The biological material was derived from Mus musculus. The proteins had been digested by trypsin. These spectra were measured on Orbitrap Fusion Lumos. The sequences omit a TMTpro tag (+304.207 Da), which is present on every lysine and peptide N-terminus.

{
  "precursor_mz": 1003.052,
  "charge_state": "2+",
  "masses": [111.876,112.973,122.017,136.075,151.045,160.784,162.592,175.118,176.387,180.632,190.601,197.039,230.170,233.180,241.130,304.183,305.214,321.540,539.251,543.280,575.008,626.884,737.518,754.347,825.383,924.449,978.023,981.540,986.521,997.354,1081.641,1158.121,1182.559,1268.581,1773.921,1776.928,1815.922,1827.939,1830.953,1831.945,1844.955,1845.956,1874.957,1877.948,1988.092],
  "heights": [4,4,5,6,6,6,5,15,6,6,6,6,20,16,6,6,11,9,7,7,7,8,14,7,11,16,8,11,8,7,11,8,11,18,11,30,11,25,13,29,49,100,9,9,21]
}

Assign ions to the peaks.
136.075 imm(Y) | 175.118 y1 | 305.214 intact tag | 539.251 y4 | 737.518 b1 | 754.347 y6 | 825.383 y7 | 924.449 y8 | 1081.641 b4 | 1268.581 y11 | 1830.953 b11

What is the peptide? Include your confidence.
KSQEVATNSNYR [0.99]